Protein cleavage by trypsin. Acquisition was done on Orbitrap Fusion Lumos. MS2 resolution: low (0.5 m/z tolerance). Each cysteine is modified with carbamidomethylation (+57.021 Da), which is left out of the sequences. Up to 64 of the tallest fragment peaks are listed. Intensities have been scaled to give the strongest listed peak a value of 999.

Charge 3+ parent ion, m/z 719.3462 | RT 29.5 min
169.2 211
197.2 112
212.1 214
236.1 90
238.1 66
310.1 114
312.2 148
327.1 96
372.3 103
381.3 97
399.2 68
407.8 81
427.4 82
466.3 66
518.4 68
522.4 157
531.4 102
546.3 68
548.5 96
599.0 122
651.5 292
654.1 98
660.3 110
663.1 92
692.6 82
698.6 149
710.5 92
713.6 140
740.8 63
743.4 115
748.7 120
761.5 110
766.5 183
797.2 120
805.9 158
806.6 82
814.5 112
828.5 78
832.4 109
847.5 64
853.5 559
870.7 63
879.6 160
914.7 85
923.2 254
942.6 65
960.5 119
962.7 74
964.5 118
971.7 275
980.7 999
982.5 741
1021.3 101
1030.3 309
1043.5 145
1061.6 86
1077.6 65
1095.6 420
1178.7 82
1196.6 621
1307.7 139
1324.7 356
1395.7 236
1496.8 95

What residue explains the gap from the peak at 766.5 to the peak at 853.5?
A difference of 87.0 is observed; it matches serine (S), residue mass 87.0.

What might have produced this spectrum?
PVDSFNTAQTLESDGQKYR (99%)

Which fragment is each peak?
980.7 → y17++
982.5 → y8
1196.6 → y10
853.5 → y7
1095.6 → y9
1324.7 → y11
1030.3 → y18++
651.5 → y5
971.7 → y17-H2O++
923.2 → y16++
1395.7 → y12
169.2 → a2
766.5 → y6
879.6 → y15++
805.9 → y14++
522.4 → b10-H2O++
698.6 → y12++
312.2 → b3
1043.5 → b10-H2O
713.6 → prec-H2O+++
1307.7 → y11-NH3
599.0 → y10++
960.5 → b9
964.5 → y8-H2O
743.4 → b7-H2O
814.5 → b8-H2O
197.2 → b2
761.5 → b7
660.3 → b6
832.4 → b8
531.4 → b10++
654.1 → y11-H2O++ or y17+++
381.3 → b4-H2O or b7++
548.5 → y9++
1496.8 → y13
663.1 → y11++
1061.6 → b10
1178.7 → y10-H2O
427.4 → y7++
546.3 → b5
399.2 → b4
518.4 → a5
466.3 → y3
1077.6 → y9-H2O
942.6 → b9-H2O
870.7 → y15-H2O++

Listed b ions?
b2, b3, b4, b5, b6, b7, b8, b9 and b10.

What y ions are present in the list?
y3, y5, y6, y7, y8, y9, y10, y11, y12, y13, y14, y15, y16, y17 and y18.